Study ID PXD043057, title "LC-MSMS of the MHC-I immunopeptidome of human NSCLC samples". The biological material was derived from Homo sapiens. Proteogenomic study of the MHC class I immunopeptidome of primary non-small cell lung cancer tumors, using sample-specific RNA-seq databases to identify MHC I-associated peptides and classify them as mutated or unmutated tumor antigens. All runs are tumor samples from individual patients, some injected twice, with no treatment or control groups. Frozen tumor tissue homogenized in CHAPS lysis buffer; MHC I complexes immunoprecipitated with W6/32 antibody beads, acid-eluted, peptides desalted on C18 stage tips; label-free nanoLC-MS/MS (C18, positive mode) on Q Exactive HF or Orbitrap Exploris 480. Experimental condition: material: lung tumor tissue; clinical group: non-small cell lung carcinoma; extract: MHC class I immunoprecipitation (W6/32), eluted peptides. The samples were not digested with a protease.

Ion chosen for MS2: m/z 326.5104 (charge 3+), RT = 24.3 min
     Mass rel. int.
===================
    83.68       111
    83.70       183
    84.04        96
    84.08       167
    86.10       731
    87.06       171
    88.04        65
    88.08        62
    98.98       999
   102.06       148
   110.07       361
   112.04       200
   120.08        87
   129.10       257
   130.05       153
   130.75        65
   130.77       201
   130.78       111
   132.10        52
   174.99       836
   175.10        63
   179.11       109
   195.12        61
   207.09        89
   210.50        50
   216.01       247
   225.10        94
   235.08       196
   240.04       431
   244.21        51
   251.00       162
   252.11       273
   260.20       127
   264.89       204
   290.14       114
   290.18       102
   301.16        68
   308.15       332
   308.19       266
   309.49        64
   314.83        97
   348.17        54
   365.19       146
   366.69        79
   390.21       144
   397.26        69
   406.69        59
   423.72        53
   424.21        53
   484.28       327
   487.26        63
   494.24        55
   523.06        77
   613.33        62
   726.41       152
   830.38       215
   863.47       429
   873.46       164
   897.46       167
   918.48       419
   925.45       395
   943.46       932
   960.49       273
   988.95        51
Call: NHLESHKL
Certainty: 0.99
Alternatives: none
PTMs: none | Monoisotopic mass: 976.5090 Da | Observed mass: 976.509 Da | Order not fixed by the main ion series: none
Ion assignments: 132.10 y(1) | 260.20 y(2) | 397.26 y(3) | 484.28 y(4) | 613.33 y(5) | 726.41 y(6) | 863.47 y(7) | 252.11 b(2) | 365.19 b(3) | 494.24 b(4) | 423.72 b(7)(2+) | 235.08 b(2)-NH3 | 348.17 b(3)-NH3 | 87.06 a(1) | 84.04 E-H2O immonium | 84.08 K-NH3 immonium | 86.10 L/I immonium | 102.06 E immonium | 110.07 H immonium